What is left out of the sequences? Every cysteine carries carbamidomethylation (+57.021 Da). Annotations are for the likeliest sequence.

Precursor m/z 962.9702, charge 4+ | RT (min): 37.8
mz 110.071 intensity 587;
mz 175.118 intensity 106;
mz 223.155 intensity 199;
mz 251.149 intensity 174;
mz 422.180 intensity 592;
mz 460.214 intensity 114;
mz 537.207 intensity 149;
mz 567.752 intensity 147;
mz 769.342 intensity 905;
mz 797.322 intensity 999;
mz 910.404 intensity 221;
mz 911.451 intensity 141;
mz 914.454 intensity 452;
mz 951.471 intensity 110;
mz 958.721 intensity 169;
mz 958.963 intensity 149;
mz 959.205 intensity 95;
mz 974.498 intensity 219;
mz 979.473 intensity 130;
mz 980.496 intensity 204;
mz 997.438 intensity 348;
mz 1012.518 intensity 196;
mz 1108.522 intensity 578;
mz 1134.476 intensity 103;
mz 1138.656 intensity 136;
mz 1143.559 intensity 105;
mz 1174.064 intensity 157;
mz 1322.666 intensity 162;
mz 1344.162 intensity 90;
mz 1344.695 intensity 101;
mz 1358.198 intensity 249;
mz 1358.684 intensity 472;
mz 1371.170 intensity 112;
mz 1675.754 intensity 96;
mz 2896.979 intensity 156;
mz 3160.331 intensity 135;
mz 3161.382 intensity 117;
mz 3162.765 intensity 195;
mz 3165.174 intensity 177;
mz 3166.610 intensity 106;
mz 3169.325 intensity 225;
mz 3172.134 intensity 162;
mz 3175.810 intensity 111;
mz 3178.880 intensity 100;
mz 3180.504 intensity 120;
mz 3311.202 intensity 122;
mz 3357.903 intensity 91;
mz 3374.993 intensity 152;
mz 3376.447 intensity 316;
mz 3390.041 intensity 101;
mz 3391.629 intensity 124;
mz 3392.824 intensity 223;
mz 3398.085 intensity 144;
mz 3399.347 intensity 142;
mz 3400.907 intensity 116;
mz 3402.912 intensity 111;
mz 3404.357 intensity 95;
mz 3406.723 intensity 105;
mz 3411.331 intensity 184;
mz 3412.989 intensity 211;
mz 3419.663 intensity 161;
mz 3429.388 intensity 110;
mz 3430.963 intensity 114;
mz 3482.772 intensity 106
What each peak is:
mz,ion
175.118,y1
422.180,y3
537.207,y4
797.322,y6
910.404,y7
997.438,y8
567.752,y9++
1174.064,y22++
1371.170,y26++
914.454,y26+++
460.214,b4
769.342,b7
979.473,b9
1108.522,b10
1322.666,b26++
1358.198,b27++
951.471,b28+++
980.496,b29+++
958.721,prec-NH3++++
110.071,imm H
Rank 1: TSDRPPDPLEPPSLPAERPGPPTPAAAHSIPYN[Deamidated]SCR, 0.90
Mods: deamidation on N33 | Backbone bonds with an ion: 13 of 35 | Precursor neutral mass: 3847.852 Da

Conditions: The sample is from Homo sapiens. Sample details: run type: fraction series; strain: HCCLM3; material: cells; health: hepatocellular carcinoma; method: Q Exactive, data-dependent LC-MS/MS. The data were collected using HCD fragmentation.